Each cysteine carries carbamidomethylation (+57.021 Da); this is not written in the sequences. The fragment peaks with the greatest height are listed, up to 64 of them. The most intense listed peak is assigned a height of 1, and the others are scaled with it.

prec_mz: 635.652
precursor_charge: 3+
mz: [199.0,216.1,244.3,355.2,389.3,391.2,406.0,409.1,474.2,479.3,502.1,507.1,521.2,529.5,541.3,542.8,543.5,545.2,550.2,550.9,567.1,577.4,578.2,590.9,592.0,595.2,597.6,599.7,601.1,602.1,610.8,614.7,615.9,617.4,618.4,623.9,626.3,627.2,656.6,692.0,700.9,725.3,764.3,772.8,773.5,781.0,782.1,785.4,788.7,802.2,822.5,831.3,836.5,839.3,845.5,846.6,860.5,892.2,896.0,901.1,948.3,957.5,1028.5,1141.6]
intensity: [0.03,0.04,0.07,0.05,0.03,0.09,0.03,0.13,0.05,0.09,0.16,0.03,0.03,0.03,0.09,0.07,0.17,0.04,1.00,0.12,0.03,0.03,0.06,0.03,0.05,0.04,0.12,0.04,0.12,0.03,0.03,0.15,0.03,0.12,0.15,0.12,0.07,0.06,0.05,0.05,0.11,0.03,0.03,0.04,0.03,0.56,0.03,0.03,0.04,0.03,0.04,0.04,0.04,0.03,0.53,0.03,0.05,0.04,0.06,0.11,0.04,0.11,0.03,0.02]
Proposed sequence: NTECEADKPGFISLVPK (99%)
Chemical formula: C83H133N21O28S
Calculated monoisotopic mass: 1903.9350 Da
Backbone bonds with an ion: 9 of 16
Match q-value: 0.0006
Neutral mass: 1903.934 Da
Peaks accounted for:
m/z 216.1: b2
m/z 244.3: y2
m/z 479.3: y9^2
m/z 543.5: y5 or y10^2
m/z 601.1: y11^2
m/z 617.4: b5-17
m/z 656.6: y6
m/z 700.9: y13^2
m/z 781.0: y14^2
m/z 845.5: y15^2
m/z 860.5: y8
m/z 896.0: y16^2
m/z 957.5: y9

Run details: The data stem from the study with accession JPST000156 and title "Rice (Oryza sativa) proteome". The material is from Oryza sativa. Experimental condition: material: undifferentiated cultured cells; extract: tryptic digest. The protein sample was treated with trypsin for digestion. Data acquired on LTQ Orbitrap. Expect fragment mass errors of up to 0.5 m/z.